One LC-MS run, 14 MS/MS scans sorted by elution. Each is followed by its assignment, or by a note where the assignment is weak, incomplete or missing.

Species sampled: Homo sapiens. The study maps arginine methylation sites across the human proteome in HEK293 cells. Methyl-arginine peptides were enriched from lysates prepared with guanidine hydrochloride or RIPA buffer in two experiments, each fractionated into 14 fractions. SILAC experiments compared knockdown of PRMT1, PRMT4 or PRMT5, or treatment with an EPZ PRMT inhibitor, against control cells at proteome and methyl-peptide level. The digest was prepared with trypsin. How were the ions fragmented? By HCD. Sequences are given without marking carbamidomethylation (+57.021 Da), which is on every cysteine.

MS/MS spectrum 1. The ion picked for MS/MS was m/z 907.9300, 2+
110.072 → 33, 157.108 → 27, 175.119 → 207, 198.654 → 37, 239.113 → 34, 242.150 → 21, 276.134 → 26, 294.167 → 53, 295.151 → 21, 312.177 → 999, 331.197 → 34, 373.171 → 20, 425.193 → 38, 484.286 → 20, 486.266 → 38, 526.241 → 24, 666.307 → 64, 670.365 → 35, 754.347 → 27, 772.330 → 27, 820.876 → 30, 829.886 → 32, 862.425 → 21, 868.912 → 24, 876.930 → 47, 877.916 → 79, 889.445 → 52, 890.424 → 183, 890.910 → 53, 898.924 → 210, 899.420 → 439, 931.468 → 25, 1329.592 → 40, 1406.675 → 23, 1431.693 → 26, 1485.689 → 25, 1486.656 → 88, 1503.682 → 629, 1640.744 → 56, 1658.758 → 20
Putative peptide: RISEACSLAQQSGDHR
ID confidence: 90%
Observed mass: 1813.845 Da
Peak labels: y1 = 175.12, y2 = 312.18, y12 = 1329.59, y15 = 1658.76, y15²⁺ = 829.89, b4 = 486.27, b14 = 1503.68, b15 = 1640.74, b15²⁺ = 820.88, y1-H2O = 157.11, y2-H2O = 294.17, y2-NH3 = 295.15, b14-NH3 = 1486.66, parent-H2O²⁺ = 898.92, parent-NH3²⁺ = 899.42, imm H = 110.07

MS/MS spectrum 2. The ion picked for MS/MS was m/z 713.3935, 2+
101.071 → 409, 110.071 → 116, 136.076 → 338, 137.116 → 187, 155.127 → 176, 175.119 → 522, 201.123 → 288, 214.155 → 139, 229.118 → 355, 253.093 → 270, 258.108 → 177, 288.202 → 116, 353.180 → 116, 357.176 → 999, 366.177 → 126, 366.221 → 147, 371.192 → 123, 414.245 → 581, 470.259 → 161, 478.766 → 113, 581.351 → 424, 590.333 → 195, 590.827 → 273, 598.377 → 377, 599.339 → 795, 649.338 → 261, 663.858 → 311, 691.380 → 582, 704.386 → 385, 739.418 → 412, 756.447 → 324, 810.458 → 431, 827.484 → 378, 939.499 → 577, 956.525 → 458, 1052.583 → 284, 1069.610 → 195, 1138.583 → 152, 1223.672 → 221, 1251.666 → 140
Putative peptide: VEQIEAGTPGRLR
ID confidence: 99%
Observed mass: 1424.772 Da
Peak labels: y1 = 175.12, y2 = 288.20, y5 = 598.38, y7 = 756.45, y8 = 827.48, y8²⁺ = 414.25, y9 = 956.53, y9²⁺ = 478.77, y10 = 1069.61, y11²⁺ = 599.34, y12²⁺ = 663.86, b2 = 229.12, b3 = 357.18, b4 = 470.26, b11 = 1138.58, b12 = 1251.67, y5-NH3 = 581.35, y7-NH3 = 739.42, y8-NH3 = 810.46, y9-NH3 = 939.50, y10-NH3 = 1052.58, y11-H2O²⁺ = 590.33, y11-NH3²⁺ = 590.83, a2 = 201.12, a12 = 1223.67, parent-H2O²⁺ = 704.39, int. EQ = 258.11, int. EQI-H2O = 353.18, int. EQI = 371.19, imm Q = 101.07

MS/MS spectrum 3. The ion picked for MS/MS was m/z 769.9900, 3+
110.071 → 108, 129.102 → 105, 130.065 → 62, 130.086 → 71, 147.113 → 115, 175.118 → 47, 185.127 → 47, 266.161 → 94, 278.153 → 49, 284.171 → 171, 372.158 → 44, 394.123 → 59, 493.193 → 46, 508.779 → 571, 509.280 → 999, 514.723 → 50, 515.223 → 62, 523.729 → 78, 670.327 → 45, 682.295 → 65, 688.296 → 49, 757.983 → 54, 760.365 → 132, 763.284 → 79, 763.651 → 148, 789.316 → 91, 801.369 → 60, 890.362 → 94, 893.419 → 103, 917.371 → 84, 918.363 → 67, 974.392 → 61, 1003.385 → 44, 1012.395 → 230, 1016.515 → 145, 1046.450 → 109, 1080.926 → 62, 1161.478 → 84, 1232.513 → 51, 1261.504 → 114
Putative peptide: EDDRSWQGTADGGMMDRDHK with an M+1 precursor
ID confidence: 90%
Observed mass: 2306.948 Da (M+1 peak)
Peak labels: y1 = 147.11, y2 = 284.17, y4²⁺ = 278.15, y5 = 670.33, y6 = 801.37, y9 = 1046.45, y9²⁺ = 523.73, y10 = 1161.48, y11 = 1232.51, y18³⁺ = 688.30, b6 = 789.32, b7 = 917.37, b8 = 974.39, b11 = 1261.50, b18²⁺ = 1012.40, b19²⁺ = 1080.93, y1-H2O = 129.10, y1-NH3 = 130.09, y2-H2O = 266.16, y9-H2O²⁺ = 514.72, b18-H2O²⁺ = 1003.39, parent-H2O³⁺ = 763.65, imm H = 110.07, y9-H2O²⁺ M+1 = 515.22

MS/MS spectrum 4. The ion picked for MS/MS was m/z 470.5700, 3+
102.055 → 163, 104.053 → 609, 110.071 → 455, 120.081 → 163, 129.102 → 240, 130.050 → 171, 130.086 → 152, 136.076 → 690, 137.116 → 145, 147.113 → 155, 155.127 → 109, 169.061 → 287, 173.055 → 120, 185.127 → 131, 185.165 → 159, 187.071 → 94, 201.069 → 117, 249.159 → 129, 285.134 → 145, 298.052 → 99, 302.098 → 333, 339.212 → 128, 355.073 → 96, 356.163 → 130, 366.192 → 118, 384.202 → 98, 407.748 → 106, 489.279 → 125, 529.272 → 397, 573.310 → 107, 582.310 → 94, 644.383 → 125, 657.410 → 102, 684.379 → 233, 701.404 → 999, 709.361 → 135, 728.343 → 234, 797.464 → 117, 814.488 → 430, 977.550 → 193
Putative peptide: MDGEYLGNNRLK
ID confidence: 90%
Observed mass: 1408.688 Da
Peak labels: y1 = 147.11, y5 = 644.38, y6 = 701.40, y7 = 814.49, y7²⁺ = 407.75, y8 = 977.55, y8²⁺ = 489.28, y10²⁺ = 582.31, y1-H2O = 129.10, y1-NH3 = 130.09, y6-NH3 = 684.38, y7-NH3 = 797.46, y10-H2O²⁺ = 573.31, int. GE-H2O = 169.06, int. DG = 173.06, int. GE = 187.07, int. DGE = 302.10, imm E = 102.06, imm M = 104.05, imm Y = 136.08

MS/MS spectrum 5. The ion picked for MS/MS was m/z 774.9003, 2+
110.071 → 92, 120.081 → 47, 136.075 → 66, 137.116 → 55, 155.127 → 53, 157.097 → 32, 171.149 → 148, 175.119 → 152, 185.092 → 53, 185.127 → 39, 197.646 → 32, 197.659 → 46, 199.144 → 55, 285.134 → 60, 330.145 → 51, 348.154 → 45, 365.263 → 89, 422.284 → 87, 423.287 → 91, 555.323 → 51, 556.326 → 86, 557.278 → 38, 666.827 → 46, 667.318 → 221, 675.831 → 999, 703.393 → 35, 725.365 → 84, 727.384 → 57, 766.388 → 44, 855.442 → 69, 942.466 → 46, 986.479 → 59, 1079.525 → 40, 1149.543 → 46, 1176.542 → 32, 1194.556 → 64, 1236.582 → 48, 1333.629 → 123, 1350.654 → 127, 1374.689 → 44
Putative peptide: VVPSYMQAVNRER
ID confidence: 90%
Observed mass: 1547.786 Da
Peak labels: y1 = 175.12, y11 = 1350.65, y11²⁺ = 675.83, y12²⁺ = 725.37, b2 = 199.14, b12 = 1374.69, y4-NH3 = 557.28, y6-NH3 = 727.38, y7-NH3 = 855.44, y8-NH3 = 986.48, y9-NH3 = 1149.54, y10-NH3 = 1236.58, y11-NH3 = 1333.63, y11-H2O²⁺ = 666.83, y11-NH3²⁺ = 667.32, a2 = 171.15, parent-NH3²⁺ = 766.39, int. PS-CO = 157.10, int. PS = 185.09, int. PSY-H2O = 330.15, int. PSY = 348.15, imm Y = 136.08

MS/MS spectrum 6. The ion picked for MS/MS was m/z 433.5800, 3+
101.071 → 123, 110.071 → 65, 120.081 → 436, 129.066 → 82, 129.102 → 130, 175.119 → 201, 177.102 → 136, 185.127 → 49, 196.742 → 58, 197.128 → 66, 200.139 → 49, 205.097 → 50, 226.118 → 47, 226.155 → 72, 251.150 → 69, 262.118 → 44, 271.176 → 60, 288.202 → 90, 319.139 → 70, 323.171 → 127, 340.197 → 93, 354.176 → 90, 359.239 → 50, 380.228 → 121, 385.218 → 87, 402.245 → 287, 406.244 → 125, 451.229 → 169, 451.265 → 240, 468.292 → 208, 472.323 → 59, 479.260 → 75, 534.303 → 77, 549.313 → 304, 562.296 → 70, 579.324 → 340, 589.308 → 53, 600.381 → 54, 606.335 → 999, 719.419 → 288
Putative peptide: KPPGAQLGFNIR with an M+1 precursor
ID confidence: 85%
Observed mass: 1297.718 Da (M+1 peak)
Peak labels: y1 = 175.12, y2 = 288.20, y3 = 402.25, y4 = 549.31, y5 = 606.34, y6 = 719.42, b2 = 226.16, b4 = 380.23, b5 = 451.27, b6 = 579.32, y2-NH3 = 271.18, y3-NH3 = 385.22, y5-NH3 = 589.31, b6-NH3 = 562.30, int. GA = 129.07, int. GF-CO = 177.10, int. GF = 205.10, int. PGA = 226.12, int. FN = 262.12, int. GFN = 319.14, int. PPGA = 323.17, int. PGAQ = 354.18, int. PPGAQ = 451.23, imm Q = 101.07, imm F = 120.08

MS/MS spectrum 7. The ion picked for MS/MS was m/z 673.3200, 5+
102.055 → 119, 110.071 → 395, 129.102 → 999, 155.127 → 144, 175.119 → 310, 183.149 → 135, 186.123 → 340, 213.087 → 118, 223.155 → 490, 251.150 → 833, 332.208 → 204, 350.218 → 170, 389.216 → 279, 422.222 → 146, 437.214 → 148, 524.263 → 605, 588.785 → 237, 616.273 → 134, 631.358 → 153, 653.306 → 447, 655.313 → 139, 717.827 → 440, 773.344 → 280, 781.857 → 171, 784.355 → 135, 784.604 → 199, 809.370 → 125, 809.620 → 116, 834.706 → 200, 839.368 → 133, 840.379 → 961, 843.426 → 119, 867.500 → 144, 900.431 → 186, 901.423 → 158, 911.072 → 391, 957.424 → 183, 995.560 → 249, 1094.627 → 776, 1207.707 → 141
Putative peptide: KVSMGKPDPLRDSGTDDQEEEPLERDFDR with an M+1 precursor
ID confidence: 90%
Observed mass: 3361.564 Da (M+1 peak)
Peak labels: y1 = 175.12, y3 = 437.21, y8²⁺ = 524.26, y9²⁺ = 588.79, y10²⁺ = 653.31, y11²⁺ = 717.83, y12²⁺ = 781.86, y13²⁺ = 839.37, y21³⁺ = 840.38, y23³⁺ = 911.07, b6 = 631.36, b8²⁺ = 422.22, b17²⁺ = 900.43, y12-NH3²⁺ = 773.34, int. GK = 186.12, int. PD = 213.09, imm E = 102.06

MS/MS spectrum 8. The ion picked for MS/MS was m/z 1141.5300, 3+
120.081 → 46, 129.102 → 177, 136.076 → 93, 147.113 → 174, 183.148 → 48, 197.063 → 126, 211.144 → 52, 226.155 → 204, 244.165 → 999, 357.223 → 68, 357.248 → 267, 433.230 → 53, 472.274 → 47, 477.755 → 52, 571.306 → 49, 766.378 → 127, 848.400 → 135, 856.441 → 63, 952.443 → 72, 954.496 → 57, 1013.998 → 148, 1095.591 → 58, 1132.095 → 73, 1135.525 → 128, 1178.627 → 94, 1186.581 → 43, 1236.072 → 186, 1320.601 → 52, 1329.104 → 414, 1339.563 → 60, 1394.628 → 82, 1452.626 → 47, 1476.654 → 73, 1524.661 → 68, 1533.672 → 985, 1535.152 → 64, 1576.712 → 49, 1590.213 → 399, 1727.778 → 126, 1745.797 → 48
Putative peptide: RLSPPSSSAASSYSFSDLNSTRGDADMYDLPK
ID confidence: 90%
Observed mass: 3421.568 Da
Peak labels: y1 = 147.11, y2 = 244.17, y3 = 357.25, y4 = 472.27, y6 = 766.38, y8 = 952.44, y15²⁺ = 848.40, b3 = 357.22, b10 = 954.50, b10²⁺ = 477.76, b17 = 1727.78, b24²⁺ = 1236.07, b26²⁺ = 1329.10, b27²⁺ = 1394.63, b29²⁺ = 1533.67, b30²⁺ = 1590.21, y1-H2O = 129.10, y2-H2O = 226.16, y28-NH3²⁺ = 1476.65, b9-H2O²⁺ = 433.23, b26-NH3²⁺ = 1320.60, b29-H2O²⁺ = 1524.66, parent-H2O³⁺ = 1135.53, int. LP-CO = 183.15, int. LP = 211.14, imm F = 120.08, imm Y = 136.08

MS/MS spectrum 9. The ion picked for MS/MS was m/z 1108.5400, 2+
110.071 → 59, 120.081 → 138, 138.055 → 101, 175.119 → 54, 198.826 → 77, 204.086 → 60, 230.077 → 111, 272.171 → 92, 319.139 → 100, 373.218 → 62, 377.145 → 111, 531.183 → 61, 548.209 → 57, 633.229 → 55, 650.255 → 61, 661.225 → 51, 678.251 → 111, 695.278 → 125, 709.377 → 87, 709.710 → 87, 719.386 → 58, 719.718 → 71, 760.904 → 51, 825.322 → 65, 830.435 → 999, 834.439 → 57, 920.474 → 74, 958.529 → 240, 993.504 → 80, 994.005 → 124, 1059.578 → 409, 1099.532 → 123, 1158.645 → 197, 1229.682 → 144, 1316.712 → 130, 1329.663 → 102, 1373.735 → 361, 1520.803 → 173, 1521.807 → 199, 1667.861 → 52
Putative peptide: NDFGNFFGSAVTKPSSSVTPR with an M+1 precursor
ID confidence: 90%
Observed mass: 2215.065 Da (M+1 peak)
Peak labels: y1 = 175.12, y2 = 272.17, y3 = 373.22, y8 = 830.44, y9 = 958.53, y10 = 1059.58, y11 = 1158.65, y12 = 1229.68, y13 = 1316.71, y14 = 1373.74, y15 = 1520.80, y15²⁺ = 760.90, y16 = 1667.86, y16²⁺ = 834.44, y19²⁺ = 993.50, b2 = 230.08, b3 = 377.15, b5 = 548.21, b6 = 695.28, b5-NH3 = 531.18, b6-NH3 = 678.25, b7-NH3 = 825.32, parent-NH3²⁺ = 1099.53, int. FGN = 319.14, imm F = 120.08, y19²⁺ M+1 = 994.01, y15 M+1 = 1521.81

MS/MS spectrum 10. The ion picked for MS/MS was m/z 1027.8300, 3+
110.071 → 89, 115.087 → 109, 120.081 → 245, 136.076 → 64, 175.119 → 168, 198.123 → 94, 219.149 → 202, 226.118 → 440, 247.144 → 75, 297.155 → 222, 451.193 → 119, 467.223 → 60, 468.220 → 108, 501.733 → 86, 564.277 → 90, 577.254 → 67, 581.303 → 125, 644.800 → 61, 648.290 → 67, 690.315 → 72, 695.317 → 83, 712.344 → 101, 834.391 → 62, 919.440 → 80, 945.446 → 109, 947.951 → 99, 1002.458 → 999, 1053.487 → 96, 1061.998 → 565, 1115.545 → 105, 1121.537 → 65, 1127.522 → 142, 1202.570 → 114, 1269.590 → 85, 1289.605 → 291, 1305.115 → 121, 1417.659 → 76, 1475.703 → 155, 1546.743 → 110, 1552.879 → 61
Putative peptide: VFPQAGNLMPMGPGHASVSSLPTNSGQQDR with an M+1 precursor
ID confidence: 90%
Observed mass: 3080.468 Da (M+1 peak)
Peak labels: y1 = 175.12, y6 = 690.32, y9 = 1002.46, y9²⁺ = 501.73, y10 = 1115.55, y11 = 1202.57, y12 = 1289.61, y14 = 1475.70, y15 = 1546.74, y18²⁺ = 919.44, y19²⁺ = 947.95, y21²⁺ = 1062.00, y22²⁺ = 1127.52, y25²⁺ = 1269.59, y26²⁺ = 1305.12, y28²⁺ = 1417.66, y28³⁺ = 945.45, b2 = 247.14, y21-NH3²⁺ = 1053.49, a2 = 219.15, int. PQ-CO = 198.12, int. PQ = 226.12, int. PQA = 297.16, int. PQAGN = 468.22, int. PMGPGH = 577.25, int. PQAGNL = 581.30, imm H = 110.07, imm F = 120.08

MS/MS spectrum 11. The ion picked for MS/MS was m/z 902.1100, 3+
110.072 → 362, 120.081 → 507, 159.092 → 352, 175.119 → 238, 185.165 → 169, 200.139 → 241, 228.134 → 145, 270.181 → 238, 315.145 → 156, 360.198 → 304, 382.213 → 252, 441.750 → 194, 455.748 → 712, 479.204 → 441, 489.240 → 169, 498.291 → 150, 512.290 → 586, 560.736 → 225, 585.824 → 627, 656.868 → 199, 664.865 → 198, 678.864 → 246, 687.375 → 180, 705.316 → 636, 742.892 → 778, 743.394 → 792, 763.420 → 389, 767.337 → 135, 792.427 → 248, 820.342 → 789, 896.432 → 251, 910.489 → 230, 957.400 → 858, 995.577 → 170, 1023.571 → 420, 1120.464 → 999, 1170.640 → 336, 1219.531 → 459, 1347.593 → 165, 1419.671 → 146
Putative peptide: NIIREHFIFWQVYHDSEEGQR with an M+1 precursor
ID confidence: 90%
Observed mass: 2703.308 Da (M+1 peak)
Peak labels: y1 = 175.12, y3 = 360.20, y4 = 489.24, y6 = 705.32, y7 = 820.34, y8 = 957.40, y8²⁺ = 479.20, y9 = 1120.46, y9²⁺ = 560.74, y10 = 1219.53, y11 = 1347.59, y12²⁺ = 767.34, b2 = 228.13, b6 = 763.42, b6²⁺ = 382.21, b7 = 910.49, b7²⁺ = 455.75, b8 = 1023.57, b8²⁺ = 512.29, b9 = 1170.64, b9²⁺ = 585.82, b10²⁺ = 678.86, b11²⁺ = 742.89, b12²⁺ = 792.43, a2 = 200.14, a8 = 995.58, int. WQ = 315.15, imm H = 110.07, imm F = 120.08, imm W = 159.09, b11²⁺ M+1 = 743.39

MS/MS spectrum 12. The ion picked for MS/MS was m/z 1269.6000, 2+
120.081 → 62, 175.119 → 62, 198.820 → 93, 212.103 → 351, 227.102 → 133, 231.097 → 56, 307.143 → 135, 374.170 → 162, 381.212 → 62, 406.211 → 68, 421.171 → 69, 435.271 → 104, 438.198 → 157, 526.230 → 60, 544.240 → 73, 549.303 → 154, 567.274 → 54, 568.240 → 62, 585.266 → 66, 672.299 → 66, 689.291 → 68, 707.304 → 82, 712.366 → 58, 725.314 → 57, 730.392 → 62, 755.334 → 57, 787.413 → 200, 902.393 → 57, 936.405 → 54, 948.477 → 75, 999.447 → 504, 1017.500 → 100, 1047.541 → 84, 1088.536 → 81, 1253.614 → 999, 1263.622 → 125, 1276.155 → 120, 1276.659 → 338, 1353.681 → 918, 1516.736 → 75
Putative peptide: FTPNPEFSTYPPAATEGPNIVCK with an M+1 precursor
ID confidence: 80%
Other contenders: FTPN[+0.9840]PEFSTYPPAATEGPNIVCK (10%)
Observed mass: 2537.185 Da (M+1 peak)
Peak labels for the leading candidate: y2 = 307.14, y3 = 406.21, y6 = 730.39, y7 = 787.41, y9 = 1017.50, y10 = 1088.54, y13 = 1353.68, y14 = 1516.74, b8-H2O = 902.39, int. PEF = 374.17, int. PNPE = 438.20, int. PPAATE = 567.27, int. PNPEF = 585.27, int. PNPEFS = 672.30, int. PEFSTY = 725.31, imm F = 120.08

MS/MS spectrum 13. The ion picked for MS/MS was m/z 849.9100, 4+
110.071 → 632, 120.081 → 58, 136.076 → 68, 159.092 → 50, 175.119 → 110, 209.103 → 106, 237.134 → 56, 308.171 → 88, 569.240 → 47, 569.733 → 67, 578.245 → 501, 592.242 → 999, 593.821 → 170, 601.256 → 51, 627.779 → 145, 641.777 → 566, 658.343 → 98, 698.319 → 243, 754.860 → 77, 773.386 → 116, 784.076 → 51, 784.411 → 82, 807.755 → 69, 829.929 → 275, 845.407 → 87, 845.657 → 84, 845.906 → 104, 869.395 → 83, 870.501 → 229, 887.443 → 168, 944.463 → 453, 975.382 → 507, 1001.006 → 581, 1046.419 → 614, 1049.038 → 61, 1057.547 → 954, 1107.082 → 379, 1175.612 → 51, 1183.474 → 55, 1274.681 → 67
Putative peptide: GEREEMQDAHVILNDITEECRPPSSLITR with an M+1 precursor
ID confidence: 90%
Observed mass: 3395.611 Da (M+1 peak)
Peak labels: y1 = 175.12, y8 = 870.50, y10²⁺ = 593.82, y11²⁺ = 658.34, y13²⁺ = 773.39, y14²⁺ = 829.93, y15²⁺ = 887.44, y16²⁺ = 944.46, y17²⁺ = 1001.01, y18²⁺ = 1057.55, y19²⁺ = 1107.08, y20²⁺ = 1175.61, y20³⁺ = 784.08, y21³⁺ = 807.76, b5 = 601.26, b8 = 975.38, b9 = 1046.42, b10 = 1183.47, b10²⁺ = 592.24, b11²⁺ = 641.78, b12²⁺ = 698.32, b13²⁺ = 754.86, b15²⁺ = 869.40, y18-NH3²⁺ = 1049.04, parent-NH3⁴⁺ = 845.41, int. AH = 209.10, int. HV = 237.13, int. AHV = 308.17, imm H = 110.07, y20³⁺ M+1 = 784.41, parent-NH3⁴⁺ M+1 = 845.66, parent-NH3⁴⁺ M+2 = 845.91

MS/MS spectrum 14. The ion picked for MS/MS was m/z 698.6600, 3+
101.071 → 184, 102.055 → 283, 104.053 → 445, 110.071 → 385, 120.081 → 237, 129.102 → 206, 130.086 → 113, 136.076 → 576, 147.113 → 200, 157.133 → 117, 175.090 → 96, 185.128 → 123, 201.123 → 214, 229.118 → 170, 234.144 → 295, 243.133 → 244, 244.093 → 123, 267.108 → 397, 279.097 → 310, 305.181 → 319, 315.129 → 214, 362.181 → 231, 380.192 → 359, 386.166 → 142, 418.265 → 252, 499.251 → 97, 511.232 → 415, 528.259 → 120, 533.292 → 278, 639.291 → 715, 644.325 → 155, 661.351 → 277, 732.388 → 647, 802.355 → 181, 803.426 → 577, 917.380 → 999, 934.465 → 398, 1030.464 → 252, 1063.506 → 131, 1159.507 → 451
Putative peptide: HELMQYDLEMAAQDLASK with an M+1 precursor
ID confidence: 90%
Observed mass: 2092.958 Da (M+1 peak)
Peak labels: y1 = 147.11, y2 = 234.14, y3 = 305.18, y4 = 418.27, y5 = 533.29, y6 = 661.35, y7 = 732.39, y8 = 803.43, y9 = 934.47, y10 = 1063.51, b2 = 267.11, b3 = 380.19, b4 = 511.23, b5 = 639.29, b6 = 802.36, b7 = 917.38, b8 = 1030.46, b9 = 1159.51, y1-H2O = 129.10, y1-NH3 = 130.09, y4-NH3²⁺ = 201.12, y6-NH3 = 644.33, b3-H2O = 362.18, int. LA-CO = 157.13, int. LA = 185.13, int. DL = 229.12, int. EL = 243.13, int. QD = 244.09, int. YD = 279.10, int. AQD = 315.13, int. AAQD = 386.17, imm Q = 101.07, imm E = 102.06, imm M = 104.05, imm H = 110.07, imm Y = 136.08